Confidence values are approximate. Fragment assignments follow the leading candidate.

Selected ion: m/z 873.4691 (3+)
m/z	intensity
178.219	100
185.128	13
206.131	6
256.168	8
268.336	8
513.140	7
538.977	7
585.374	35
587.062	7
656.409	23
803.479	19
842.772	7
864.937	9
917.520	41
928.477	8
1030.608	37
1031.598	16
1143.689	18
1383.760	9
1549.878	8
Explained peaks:
585.374,y5
656.409,y6
803.479,y7
917.520,y8
1030.608,y9
1143.689,y10
185.128,b2
256.168,b3
Candidate: IAAENELNQSYK[+114.0429]IINFAPSLLR - probable, 90%
Modifications: a diglycine remnant of ubiquitin on K12
Error: -0.4 ppm
Explained intensity: 50%
Bond coverage: 8 of 21
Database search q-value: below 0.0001
Source protein: Importin-8 (IPO8, O15397)
Residues whose order the peaks leave open: I1-A2, E4-K12, P18-R22

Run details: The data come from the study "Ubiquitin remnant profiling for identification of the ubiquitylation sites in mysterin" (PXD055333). The sample analysed here came from Homo sapiens. Recorded for this sample: strain: HEK293T; material: cells; genotype: mysterin ATPase mutant (K2426A/K2775A) overexpression; extract: K-ε-GG ubiquitin remnant peptide enrichment. Proteolysis was carried out with trypsin. Data were collected with HCD fragmentation on Orbitrap Fusion Lumos.